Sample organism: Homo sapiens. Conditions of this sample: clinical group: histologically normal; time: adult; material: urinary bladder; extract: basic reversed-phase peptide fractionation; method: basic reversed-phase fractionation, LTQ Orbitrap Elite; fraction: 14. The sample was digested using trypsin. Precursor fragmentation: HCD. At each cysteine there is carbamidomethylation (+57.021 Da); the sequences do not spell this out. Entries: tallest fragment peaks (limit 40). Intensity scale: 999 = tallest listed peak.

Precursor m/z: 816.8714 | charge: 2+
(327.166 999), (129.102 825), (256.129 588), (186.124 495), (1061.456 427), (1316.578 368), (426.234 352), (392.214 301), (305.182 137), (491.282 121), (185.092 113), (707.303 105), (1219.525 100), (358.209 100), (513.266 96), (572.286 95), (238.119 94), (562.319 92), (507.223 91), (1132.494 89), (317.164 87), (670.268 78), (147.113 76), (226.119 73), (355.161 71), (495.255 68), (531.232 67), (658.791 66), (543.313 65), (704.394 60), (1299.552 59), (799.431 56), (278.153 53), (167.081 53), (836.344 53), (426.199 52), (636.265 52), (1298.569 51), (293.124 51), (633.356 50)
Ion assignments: y1-H2O 129.102 | y1 147.113 | internal PSA-H2O 238.119 | internal PSA 256.129 | y2 278.153 | b3 317.164 | internal PQE 355.161 | internal APQE 426.199 | y4 507.223 | y9^2 531.232 | b6 572.286 | y5 636.265 | y12^2 658.791 | internal PQEAED 670.268 | y6 707.303 | y7 836.344 | y9 1061.456 | y10 1132.494 | y11 1219.525 | y12-H2O 1298.569 | y12-NH3 1299.552 | y12 1316.578
Interpretation: MGKPSAPQEAEDNMK, probability 99%
PTMs: none; Molecular formula: C66H109N19O25S2; Calculated mass: 1631.7283 Da; Mass error: -0.1 ppm; Explained intensity: 52%; Protein match: LEM domain-containing protein 2 (LEMD2, Q8NC56); Residues: 233-247; Taxon: Homo sapiens; Stretches of unproven order: M1-K3, P7-Q8, D12-N13